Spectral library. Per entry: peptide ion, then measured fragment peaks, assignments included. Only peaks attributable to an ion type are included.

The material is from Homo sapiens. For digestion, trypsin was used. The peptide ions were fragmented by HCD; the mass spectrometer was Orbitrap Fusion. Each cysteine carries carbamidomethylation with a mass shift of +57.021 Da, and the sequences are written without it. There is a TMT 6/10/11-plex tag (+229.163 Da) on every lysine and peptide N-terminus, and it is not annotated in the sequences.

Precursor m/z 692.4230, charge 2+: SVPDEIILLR
m=158.092;h=571 = y1-NH3
m=175.119;h=5197 = y1
m=199.180;h=465 = int II-CO
m=227.176;h=512 = int II
m=230.170;h=5872 = intact tag
m=271.176;h=1328 = y2-NH3
m=289.208;h=1020 = a1
m=317.202;h=5201 = b1
m=342.129;h=774 = int PDE
m=384.260;h=1035 = y3-NH3
m=388.276;h=2568 = a2
m=398.260;h=785 = b2-H2O
m=401.287;h=416 = y3
m=416.271;h=5281 = b2
m=455.215;h=537 = int PDEI
m=568.299;h=468 = int PDEII
m=600.356;h=378 = a4
m=627.456;h=1992 = y5
m=628.352;h=3761 = b4
m=683.422;h=1352 = precursor-H2O^2
m=756.498;h=4963 = y6
m=757.394;h=5492 = b5
m=842.483;h=453 = a6
m=870.478;h=5558 = b6
m=968.579;h=10000 = y8
m=983.561;h=3627 = b7
m=1067.646;h=2000 = y9
m=1096.646;h=2807 = b8
m=1209.723;h=1699 = b9
Est. probability: 99%